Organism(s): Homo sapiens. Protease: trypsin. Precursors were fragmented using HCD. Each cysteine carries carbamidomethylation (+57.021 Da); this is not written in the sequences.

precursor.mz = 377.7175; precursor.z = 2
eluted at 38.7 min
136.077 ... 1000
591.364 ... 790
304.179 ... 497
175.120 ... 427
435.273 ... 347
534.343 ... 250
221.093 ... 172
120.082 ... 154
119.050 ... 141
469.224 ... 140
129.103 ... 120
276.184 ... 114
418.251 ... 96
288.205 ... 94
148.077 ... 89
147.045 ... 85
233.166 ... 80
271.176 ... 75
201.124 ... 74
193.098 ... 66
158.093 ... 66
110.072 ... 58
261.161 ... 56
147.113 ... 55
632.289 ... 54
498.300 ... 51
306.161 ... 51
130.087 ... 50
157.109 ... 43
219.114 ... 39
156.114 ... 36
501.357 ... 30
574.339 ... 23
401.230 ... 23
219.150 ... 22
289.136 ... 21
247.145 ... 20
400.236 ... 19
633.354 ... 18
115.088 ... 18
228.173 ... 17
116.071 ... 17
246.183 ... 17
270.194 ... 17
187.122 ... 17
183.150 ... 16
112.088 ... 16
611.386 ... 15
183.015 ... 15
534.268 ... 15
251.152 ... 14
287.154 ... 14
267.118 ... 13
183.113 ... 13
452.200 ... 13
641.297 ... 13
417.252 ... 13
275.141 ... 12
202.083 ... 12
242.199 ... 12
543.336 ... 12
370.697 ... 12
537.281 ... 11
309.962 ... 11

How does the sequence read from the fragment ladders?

Precursor m/z = 377.7175, charge = 2+, neutral mass = 753.420 Da.

y ladder from the C-terminus, baseline water + proton = 19.018:
y1 175.120: +156.102 = R
y2 288.205: +113.085 = L/I
y3 435.273: +147.068 = F
y4 534.343: +99.070 = V
y5 591.364: +57.021 = G
MH+ minus the last y ion: 163.06 = Y

YGVFLR matches; calculated mass 753.417 Da. The ladders do not distinguish L from I.

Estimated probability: 0.99
What each peak is: R-NH3 immonium = 112.09; F immonium = 120.08; Y immonium = 136.08; y1-H2O = 157.11; y1-NH3 = 158.09; y1 = 175.12; a2 = 193.10; internal-VF-CO = 219.15; b2 = 221.09; internal-FL-CO = 233.17; internal-VF = 247.15; internal-FL = 261.16; y2-H2O = 270.19; y2-NH3 = 271.18; y2 = 288.21; internal-GVFL = 417.25; y3-NH3 = 418.25; y3 = 435.27; y4 = 534.34; y5-NH3 = 574.34; y5 = 591.36